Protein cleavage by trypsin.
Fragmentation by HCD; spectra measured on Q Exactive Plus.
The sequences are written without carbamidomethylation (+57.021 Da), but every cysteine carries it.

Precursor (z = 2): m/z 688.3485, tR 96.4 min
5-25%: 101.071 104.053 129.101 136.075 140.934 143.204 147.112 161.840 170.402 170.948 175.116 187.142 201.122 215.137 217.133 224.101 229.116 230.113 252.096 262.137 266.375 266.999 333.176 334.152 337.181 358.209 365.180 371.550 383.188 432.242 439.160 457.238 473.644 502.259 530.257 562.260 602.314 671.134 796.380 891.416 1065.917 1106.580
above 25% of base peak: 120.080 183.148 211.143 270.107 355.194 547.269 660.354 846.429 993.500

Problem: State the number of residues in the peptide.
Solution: It has 12 residues.

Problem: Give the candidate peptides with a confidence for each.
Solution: {"N(deam)GPLFWIDVADK": "98%"}

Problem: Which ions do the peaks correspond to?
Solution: imm. F at 120.080 | y1-H2O at 129.101 | y1 at 147.112 | internal PL-CO at 183.148 | internal ID-CO at 201.122 | internal PL at 211.143 | internal ID at 229.116 | b3-H2O at 252.096 | y2 at 262.137 | b3 at 270.107 | y3 at 333.176 | internal FW at 334.152 | a4 at 355.194 | internal PLF at 358.209 | b4-H2O at 365.180 | b4 at 383.188 | y4 at 432.242 | a5 at 502.259 | b5 at 530.257 | y5 at 547.269 | internal FWID at 562.260 | y10(2+) at 602.314 | y6 at 660.354 | y7 at 846.429 | y8 at 993.500 | y9 at 1106.580

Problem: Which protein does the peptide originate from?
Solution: Acetylornithine deacetylase (AXG93_3017s1080, A0A176WGG1), residues 184 to 195.

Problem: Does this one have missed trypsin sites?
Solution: Missed sites: 0.

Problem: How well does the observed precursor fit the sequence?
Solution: The expected m/z is 688.3483, making the error +0.3 ppm.

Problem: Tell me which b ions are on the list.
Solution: b3, b4 and b5.